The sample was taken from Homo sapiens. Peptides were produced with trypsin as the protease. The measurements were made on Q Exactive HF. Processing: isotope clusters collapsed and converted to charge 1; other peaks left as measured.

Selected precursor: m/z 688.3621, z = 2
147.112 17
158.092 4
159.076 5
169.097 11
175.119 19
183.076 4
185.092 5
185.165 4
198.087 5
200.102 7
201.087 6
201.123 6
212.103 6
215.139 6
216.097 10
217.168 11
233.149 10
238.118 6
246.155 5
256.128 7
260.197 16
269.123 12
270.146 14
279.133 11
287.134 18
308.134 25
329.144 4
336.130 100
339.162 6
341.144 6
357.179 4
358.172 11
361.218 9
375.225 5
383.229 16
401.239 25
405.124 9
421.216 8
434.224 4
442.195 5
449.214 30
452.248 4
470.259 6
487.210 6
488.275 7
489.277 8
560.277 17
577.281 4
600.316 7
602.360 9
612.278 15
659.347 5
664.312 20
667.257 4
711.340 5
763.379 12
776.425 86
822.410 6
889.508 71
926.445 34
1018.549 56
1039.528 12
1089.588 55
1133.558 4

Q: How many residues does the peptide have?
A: It contains 13 residues.

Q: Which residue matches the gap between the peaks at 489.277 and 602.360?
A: For a gap of 113.083, the match is leucine or isoleucine (L/I), with residue mass 113.084.

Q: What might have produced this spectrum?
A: ASQAEISSLQSVR
ID confidence: almost certain

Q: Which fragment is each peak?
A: y1-NH3 (158.092), b2 (159.076), y1 (175.119), int(AE-H2O) (183.076), int(SQ-H2O) (198.087), int(QA) (200.102), int(AE) (201.087), int(IS) (201.123), int(SQ) (216.097), b3-H2O (269.123), b3 (287.134), int(QAE) (329.144), b4-NH3 (341.144), b4 (358.172), y3 (361.218), int(ISSL) (401.239), b5 (487.210), y4 (489.277), y11-H2O++ (600.316), y5 (602.360), y7 (776.425), y8 (889.508), y9 (1018.549), y10 (1089.588)